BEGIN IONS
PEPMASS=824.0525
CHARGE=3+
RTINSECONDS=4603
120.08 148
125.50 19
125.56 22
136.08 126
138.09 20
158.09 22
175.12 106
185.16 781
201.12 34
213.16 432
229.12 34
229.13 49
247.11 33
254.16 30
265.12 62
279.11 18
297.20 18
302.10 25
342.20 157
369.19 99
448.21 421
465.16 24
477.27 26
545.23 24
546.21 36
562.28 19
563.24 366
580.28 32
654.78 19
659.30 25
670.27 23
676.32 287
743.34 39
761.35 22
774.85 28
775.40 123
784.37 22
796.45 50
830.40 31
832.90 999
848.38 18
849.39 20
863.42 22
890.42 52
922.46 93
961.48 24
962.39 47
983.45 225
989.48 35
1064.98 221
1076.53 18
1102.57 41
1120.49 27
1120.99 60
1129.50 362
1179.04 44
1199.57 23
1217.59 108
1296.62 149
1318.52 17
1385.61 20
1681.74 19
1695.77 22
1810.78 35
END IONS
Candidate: LVEYGEDPRDPGGYFVIN(+0.98)GSER, 0.99
Molecular formula: C109H160N28O38; Error: -3.7 ppm; Bonds covered: 16 of 21
Peak annotations:
y1 175.12
y4 448.21
y5 563.24
y6 676.32
y7 775.40
y8 922.46
y11 1199.57
y12 1296.62
y14^2+ 784.37
y15^2+ 832.90
y16^2+ 890.42
y18^2+ 983.45
y19^2+ 1064.98
y20^2+ 1129.50
y21^2+ 1179.04
b2 213.16
b3 342.20
b5 562.28
b14^2+ 774.85
b15 1695.77
b15^2+ 848.38
y1-17 158.09
y5-18 545.23
y5-17 546.21
y6-17 659.30
y20-18^2+ 1120.49
y20-17^2+ 1120.99
a2 185.16
int. VE-28 201.12
int. VE 229.12
int. PR 254.16
int. GED 302.10
int. DPR 369.19
int. YGED 465.16
int. PRDPGG 580.28
immonium F 120.08
immonium Y 136.08

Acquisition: The sample was prepared from Nitrososphaera viennensis EN76. Sample details: strain: EN76; material: membrane protein complex (ammonia monooxygenase band); treatment: DSSO cross-linking; medium: freshwater medium with ammonium chloride and pyruvate, continuous culture; extract: DDM membrane extract, BN-PAGE band 7. The peptides result from digestion with trypsin. MS2 spectra: HCD, acquired on Q Exactive HF.